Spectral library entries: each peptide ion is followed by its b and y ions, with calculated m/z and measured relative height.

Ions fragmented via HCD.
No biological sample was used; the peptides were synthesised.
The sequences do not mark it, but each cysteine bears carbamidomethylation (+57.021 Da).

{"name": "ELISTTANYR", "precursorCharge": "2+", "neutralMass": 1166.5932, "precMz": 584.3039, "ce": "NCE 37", "peaks": [[175.119,0.10,"y1"],[243.134,0.35,"b2"],[338.182,0.04,"y2"],[356.218,0.02,"b3"],[452.225,0.07,"y3"],[523.262,0.18,"y4"],[624.310,0.29,"y5"],[725.358,0.30,"y6"],[812.390,1.00,"y7"],[925.474,0.34,"y8"]]}

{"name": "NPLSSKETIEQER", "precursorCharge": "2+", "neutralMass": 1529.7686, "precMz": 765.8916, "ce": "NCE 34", "peaks": [[175.119,0.25,"y1"],[212.103,0.27,"b2"],[304.162,0.04,"y2"],[325.187,0.39,"b3"],[412.219,0.06,"b4"],[432.220,0.18,"y3"],[560.286,0.06,"y9++"],[561.263,0.15,"y4"],[603.802,0.13,"y10++"],[660.344,0.10,"y11++"],[674.347,0.08,"y5"],[708.870,0.39,"y12++"],[775.394,0.36,"y6"],[904.437,0.54,"y7"],[1032.532,0.24,"y8"],[1119.564,0.49,"y9"],[1206.596,1.00,"y10"],[1319.680,0.18,"y11"]]}

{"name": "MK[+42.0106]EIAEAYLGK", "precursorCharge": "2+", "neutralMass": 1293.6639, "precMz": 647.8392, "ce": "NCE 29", "peaks": [[147.113,0.04,"y1"],[204.134,0.24,"y2"],[302.153,0.77,"b2"],[317.218,0.19,"y3"],[431.196,0.56,"b3"],[480.282,0.14,"y4"],[544.280,0.09,"b4"],[551.319,0.15,"y5"],[582.319,0.24,"y10++"],[615.317,0.04,"b5"],[680.361,0.18,"y6"],[744.360,0.02,"b6"],[751.398,0.51,"y7"],[815.397,0.06,"b7"],[864.483,0.48,"y8"],[978.460,0.04,"b8"],[993.525,1.00,"y9"],[1163.631,0.11,"y10"]]}

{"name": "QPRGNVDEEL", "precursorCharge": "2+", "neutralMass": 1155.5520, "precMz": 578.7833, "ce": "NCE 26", "peaks": [[132.102,0.50,"y1"],[261.145,0.21,"y2"],[384.193,0.11,"b7++"],[390.187,0.07,"y3"],[448.715,0.26,"b8++"],[505.214,0.12,"y4"],[513.236,0.67,"b9++"],[553.284,0.05,"b5"],[652.353,0.26,"b6"],[767.379,0.48,"b7"],[896.422,1.00,"b8"],[1025.465,0.55,"b9"],[1028.501,0.05,"y9"]]}

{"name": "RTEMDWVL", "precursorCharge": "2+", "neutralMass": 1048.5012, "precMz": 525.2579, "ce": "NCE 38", "peaks": [[132.102,0.14,"y1"],[231.170,0.04,"y2"],[258.156,0.01,"b2"],[387.199,0.06,"b3"],[518.239,0.05,"b4"],[633.266,1.00,"b5"],[792.360,0.02,"y6"],[819.345,0.29,"b6"],[918.414,0.03,"b7"]]}

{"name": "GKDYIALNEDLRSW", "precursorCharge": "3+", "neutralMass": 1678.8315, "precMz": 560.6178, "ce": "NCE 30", "peaks": [[186.124,0.09,"b2"],[205.097,0.30,"y1"],[292.129,0.18,"y2"],[301.151,0.09,"b3"],[324.671,0.02,"b6++"],[381.213,0.02,"b7++"],[438.235,0.01,"b8++"],[448.230,0.25,"y3"],[460.217,0.04,"y7++"],[464.214,0.13,"b4"],[502.756,0.02,"b9++"],[516.759,0.02,"y8++"],[560.269,0.05,"b10++"],[561.314,1.00,"y4"],[577.298,0.19,"b5"],[648.335,0.63,"b6"],[676.341,0.54,"y5"],[761.419,0.16,"b7"],[805.384,0.33,"y6"],[811.912,0.02,"y13++"],[875.462,0.05,"b8"],[919.427,0.39,"y7"],[1032.511,0.04,"y8"],[1103.548,0.03,"y9"]]}

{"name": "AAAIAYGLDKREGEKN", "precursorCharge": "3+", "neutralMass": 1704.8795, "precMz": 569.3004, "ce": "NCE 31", "peaks": [[133.061,0.11,"y1"],[143.081,0.26,"b2"],[214.119,0.35,"b3"],[261.156,0.03,"y2"],[327.203,0.10,"b4"],[398.240,0.03,"b5"],[430.733,0.07,"y7++"],[488.246,0.01,"y8++"],[544.788,0.02,"y9++"],[561.303,0.02,"b6"],[573.299,0.20,"y10++"],[654.831,0.40,"y11++"],[690.349,1.00,"y12++"],[732.363,0.02,"y6"],[746.891,0.32,"y13++"],[782.410,0.49,"y14++"],[787.420,0.04,"b15++"],[817.928,0.08,"y15++"],[860.458,0.05,"y7"],[975.485,0.01,"y8"],[1145.591,0.03,"y10"]]}

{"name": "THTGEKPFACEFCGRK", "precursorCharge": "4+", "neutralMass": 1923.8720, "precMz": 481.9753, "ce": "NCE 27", "peaks": [[147.113,0.15,"y1"],[239.114,0.56,"b2"],[260.637,0.06,"y4++"],[327.664,0.02,"b6++"],[334.171,0.16,"y5++"],[340.162,0.09,"b3"],[360.235,0.14,"y3"],[376.190,0.03,"b7++"],[392.176,0.05,"y9+++"],[397.183,0.02,"b4"],[424.527,0.49,"y10+++"],[449.725,0.03,"b8++"],[467.225,0.05,"y11+++"],[469.212,0.03,"b12+++"],[478.707,0.09,"y7++"],[485.243,0.07,"b9++"],[514.226,0.15,"y8++"],[520.266,0.33,"y4"],[526.226,0.15,"b5"],[529.247,0.19,"y13+++"],[562.929,1.00,"y14+++"],[565.258,0.07,"b10++"],[587.760,0.28,"y9++"],[608.615,0.05,"y15+++"],[629.780,0.13,"b11++"],[636.287,0.64,"y10++"],[654.321,0.08,"b6"],[667.334,0.18,"y5"],[700.334,0.07,"y11++"],[703.314,0.02,"b12++"],[793.366,0.06,"y13++"],[796.377,0.05,"y6"],[956.408,0.04,"y7"]]}

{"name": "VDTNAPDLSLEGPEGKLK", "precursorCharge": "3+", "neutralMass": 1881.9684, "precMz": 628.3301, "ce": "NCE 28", "peaks": [[147.113,0.03,"y1"],[215.103,0.28,"b2"],[260.197,0.04,"y2"],[316.150,0.05,"b3"],[336.208,0.04,"y6++"],[364.719,0.06,"y7++"],[429.240,0.02,"y8++"],[430.193,0.02,"b4"],[445.313,0.04,"y4"],[485.782,0.03,"y9++"],[501.230,0.06,"b5"],[529.298,0.02,"y10++"],[585.840,0.06,"y11++"],[643.354,0.04,"y12++"],[671.409,0.08,"y6"],[691.880,1.00,"y13++"],[727.398,0.40,"y14++"],[728.430,0.30,"y7"],[784.420,0.21,"y15++"],[834.944,0.50,"y16++"],[857.473,0.17,"y8"],[892.457,0.30,"y17++"],[913.426,0.01,"b9"],[970.557,0.07,"y9"],[1057.589,0.11,"y10"],[1170.673,0.04,"y11"],[1285.700,0.02,"y12"],[1382.753,0.10,"y13"]]}

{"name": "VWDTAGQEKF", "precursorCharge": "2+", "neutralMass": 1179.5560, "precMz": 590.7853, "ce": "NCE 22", "peaks": [[166.086,0.03,"y1"],[286.155,0.44,"b2"],[294.181,0.05,"y2"],[401.182,0.12,"b3"],[423.224,0.03,"y3"],[502.230,0.05,"b4"],[508.246,0.04,"b9++"],[541.251,0.17,"y9++"],[573.267,0.06,"b5"],[608.304,0.16,"y5"],[630.288,0.01,"b6"],[679.341,0.12,"y6"],[758.347,0.03,"b7"],[780.389,0.19,"y7"],[887.389,0.06,"b8"],[895.416,1.00,"y8"],[1015.484,0.02,"b9"],[1081.495,0.15,"y9"]]}